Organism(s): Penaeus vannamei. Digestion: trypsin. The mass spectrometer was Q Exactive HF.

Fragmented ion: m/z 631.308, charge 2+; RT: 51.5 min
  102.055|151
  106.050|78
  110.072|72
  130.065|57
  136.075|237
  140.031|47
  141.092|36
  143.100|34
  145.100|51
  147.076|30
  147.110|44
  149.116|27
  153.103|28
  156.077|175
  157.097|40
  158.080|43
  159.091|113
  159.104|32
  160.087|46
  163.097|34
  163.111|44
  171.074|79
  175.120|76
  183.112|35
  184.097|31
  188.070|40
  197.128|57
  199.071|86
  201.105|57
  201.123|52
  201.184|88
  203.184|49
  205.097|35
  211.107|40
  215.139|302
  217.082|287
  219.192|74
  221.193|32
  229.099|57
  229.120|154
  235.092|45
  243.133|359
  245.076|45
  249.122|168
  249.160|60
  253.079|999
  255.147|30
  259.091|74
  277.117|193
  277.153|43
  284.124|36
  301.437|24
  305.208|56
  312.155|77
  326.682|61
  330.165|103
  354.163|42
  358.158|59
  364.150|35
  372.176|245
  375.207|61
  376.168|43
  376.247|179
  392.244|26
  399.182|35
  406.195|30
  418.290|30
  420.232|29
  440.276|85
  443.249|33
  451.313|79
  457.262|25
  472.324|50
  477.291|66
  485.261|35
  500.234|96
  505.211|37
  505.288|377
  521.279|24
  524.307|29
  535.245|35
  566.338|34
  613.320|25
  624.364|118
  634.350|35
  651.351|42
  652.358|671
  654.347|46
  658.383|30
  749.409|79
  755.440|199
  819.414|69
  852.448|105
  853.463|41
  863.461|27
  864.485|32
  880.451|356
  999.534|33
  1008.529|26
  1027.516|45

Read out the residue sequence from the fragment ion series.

Taking the precursor at m/z 631.308 with its charge of 2+, we get a neutral mass of 1260.601 Da.

b ladder (N-terminus first), start = proton (1.007):
b1 376.247: +375.240 = A with the terminal +304.21
b2 505.288: +129.041 = E
b3 652.358: +147.070 = F
b4 749.409: +97.051 = P
b5 880.451: +131.042 = M
b6 1027.516: +147.065 = F
MH+ less water exceeds the last b ion by 216.08, corresponding to possibly D + T, or E + S (order not shown)

These singly charged ions give only part of the sequence: (itraq8)-AEFPMF(216.08 Da).

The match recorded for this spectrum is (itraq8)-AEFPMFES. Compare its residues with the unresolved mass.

216.08 = ES (calculated 216.075)
Total: 1260.600 Da calculated, 1260.601 Da from the precursor.

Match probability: 99%
Assigned peaks:
- imm(E), 102.06
- y1+, 106.05
- y2-H2O+, 217.08
- y2+, 235.09
- y3-H2O+, 364.15
- FPM internal, 376.17
- b1+, 376.25
- a2+, 477.29
- EFPM internal, 505.21
- b2+, 505.29
- a3+, 624.36
- b3-H2O+, 634.35
- b3+, 652.36
- b4+, 749.41
- b5+, 880.45
- b6+, 1027.52